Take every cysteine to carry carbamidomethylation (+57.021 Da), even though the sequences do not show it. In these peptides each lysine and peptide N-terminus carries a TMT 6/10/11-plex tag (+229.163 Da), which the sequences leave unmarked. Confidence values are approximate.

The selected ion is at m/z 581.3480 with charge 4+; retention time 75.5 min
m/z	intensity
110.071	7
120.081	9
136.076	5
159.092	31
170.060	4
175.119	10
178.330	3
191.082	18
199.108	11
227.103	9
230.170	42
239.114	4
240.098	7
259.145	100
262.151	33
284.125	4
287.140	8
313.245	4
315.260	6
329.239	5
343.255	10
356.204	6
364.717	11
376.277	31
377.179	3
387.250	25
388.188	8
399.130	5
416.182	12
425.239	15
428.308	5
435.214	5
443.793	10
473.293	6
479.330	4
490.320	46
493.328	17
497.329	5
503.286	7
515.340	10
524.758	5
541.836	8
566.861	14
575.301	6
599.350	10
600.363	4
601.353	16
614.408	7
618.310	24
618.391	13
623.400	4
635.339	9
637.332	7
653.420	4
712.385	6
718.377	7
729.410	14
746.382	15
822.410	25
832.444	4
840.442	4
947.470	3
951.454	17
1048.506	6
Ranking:
* KADIVFLLDGSINFRR: 90%
PTMs: only the fixed ones | Elemental formula: C101[13C]8H178N26[15N]2O27 | Mass error: +0.2 ppm | Intensity explained: 20% | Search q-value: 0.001 | Species: Homo sapiens | Order taken from the database: K1-D3, L8-D9, G10-R15
Peak annotations:
* 175.12 = y1+
* 425.24 = y7++
* 387.25 = b3++
* 443.79 = b4++
* 493.33 = b5++
* 566.86 = b6++
* 623.40 = b7++
* 575.30 = y4-NH3+
* 832.44 = y7-NH3+
* 947.47 = y8-NH3+
* 120.08 = imm F
* 230.17 = cleaved tag

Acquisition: The sample analysed here came from Homo sapiens. Sample conditions: material: lower extremity artery. The protease used was trypsin. The spectra come from TripleTOF 5600, and fragmentation was by HCD.